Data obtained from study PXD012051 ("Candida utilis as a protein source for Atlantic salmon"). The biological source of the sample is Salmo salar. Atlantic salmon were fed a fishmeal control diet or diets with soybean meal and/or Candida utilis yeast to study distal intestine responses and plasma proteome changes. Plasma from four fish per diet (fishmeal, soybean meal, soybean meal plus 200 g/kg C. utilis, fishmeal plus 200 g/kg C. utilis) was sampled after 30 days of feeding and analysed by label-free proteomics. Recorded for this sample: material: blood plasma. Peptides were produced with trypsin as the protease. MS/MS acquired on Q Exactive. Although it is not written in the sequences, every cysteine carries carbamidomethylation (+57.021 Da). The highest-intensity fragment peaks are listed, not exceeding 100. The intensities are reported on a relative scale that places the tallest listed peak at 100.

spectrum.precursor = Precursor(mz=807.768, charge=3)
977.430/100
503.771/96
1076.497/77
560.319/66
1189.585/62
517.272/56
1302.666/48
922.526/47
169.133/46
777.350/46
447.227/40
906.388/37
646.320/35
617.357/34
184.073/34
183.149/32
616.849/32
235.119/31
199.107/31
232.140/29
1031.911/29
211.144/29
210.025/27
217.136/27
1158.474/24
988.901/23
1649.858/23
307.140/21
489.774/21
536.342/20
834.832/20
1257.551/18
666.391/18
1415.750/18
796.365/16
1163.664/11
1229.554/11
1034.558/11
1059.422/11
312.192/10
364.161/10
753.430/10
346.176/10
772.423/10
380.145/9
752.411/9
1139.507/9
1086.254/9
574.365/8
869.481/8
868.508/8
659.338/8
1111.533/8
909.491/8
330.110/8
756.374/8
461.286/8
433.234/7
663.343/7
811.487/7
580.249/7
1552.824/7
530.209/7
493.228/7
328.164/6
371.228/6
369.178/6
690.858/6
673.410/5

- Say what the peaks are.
  183.15 (a2), 199.11 (PT internal), 211.14 (b2), 232.14 (y2), 235.12 (PH internal), 312.19 (b3), 328.16 (PTF-18 internal), 346.18 (PTF internal), 461.29 (PHLL internal), 503.77 (b9^2), 517.27 (y5), 560.32 (b10^2), 616.85 (b11^2), 646.32 (y6), 659.34 (PTFVDV internal), 673.41 (b12^2), 772.42 (b7), 777.35 (y7), 869.48 (b8), 906.39 (y8), 977.43 (y9), 1076.50 (y10), 1189.59 (y11), 1302.67 (y12), 1415.75 (y13), 1552.82 (y14), 1649.86 (y15)

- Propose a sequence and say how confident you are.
  LPTFVDVPHLLLVAEMEGVEGR
Confidence: very high, 99%

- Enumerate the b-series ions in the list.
  b2, b3, b7, b8, b9, b10, b11 and b12.

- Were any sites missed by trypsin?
  The peptide contains none.

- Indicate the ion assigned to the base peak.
  m/z 977.430: y9, the last 9 residues (AEMEGVEGR), charge 1+.

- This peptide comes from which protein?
  Complement C4 (LOC106573398, A0ABM3EVL7), residues 92 to 113.